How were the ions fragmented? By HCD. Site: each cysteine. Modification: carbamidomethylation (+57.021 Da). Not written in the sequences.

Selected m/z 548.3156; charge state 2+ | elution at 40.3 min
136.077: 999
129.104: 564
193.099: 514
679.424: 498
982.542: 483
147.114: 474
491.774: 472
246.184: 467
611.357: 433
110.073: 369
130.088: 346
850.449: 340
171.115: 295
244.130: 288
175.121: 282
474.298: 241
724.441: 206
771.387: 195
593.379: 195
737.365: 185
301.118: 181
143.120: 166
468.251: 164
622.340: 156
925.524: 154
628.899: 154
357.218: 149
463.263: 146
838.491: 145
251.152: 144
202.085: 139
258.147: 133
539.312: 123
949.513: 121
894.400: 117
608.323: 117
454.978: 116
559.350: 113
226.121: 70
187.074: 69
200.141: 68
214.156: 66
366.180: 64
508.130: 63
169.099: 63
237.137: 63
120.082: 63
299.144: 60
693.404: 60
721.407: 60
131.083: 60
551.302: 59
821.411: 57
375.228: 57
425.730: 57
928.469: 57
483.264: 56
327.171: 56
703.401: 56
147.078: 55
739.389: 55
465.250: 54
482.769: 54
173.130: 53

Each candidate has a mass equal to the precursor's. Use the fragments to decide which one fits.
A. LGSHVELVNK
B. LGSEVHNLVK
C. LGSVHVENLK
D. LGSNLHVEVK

D fits best.

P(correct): 0.99
Fragment matches: imm H (110.073); y1-H2O (129.104); y1-NH3 (130.088); a2 (143.120); y1 (147.114); b2 (171.115); internal SN (202.085); internal HV (237.137); y2 (246.184); internal LH (251.152); b3 (258.147); y3-H2O (357.218); internal HVE (366.180); y3 (375.228); b8++ (425.730); y8++ (463.263); internal HVEV (465.250); b5-NH3 (468.251); y4 (474.298); y9-H2O++ (482.769); y9-NH3++ (483.264); y9++ (491.774); precursor-H2O++ (539.312); y5 (611.357); b6 (622.340); b7-H2O (703.401); b7 (721.407); y6 (724.441); y7 (838.491); b8 (850.449); y8 (925.524); b9 (949.513); y9 (982.542)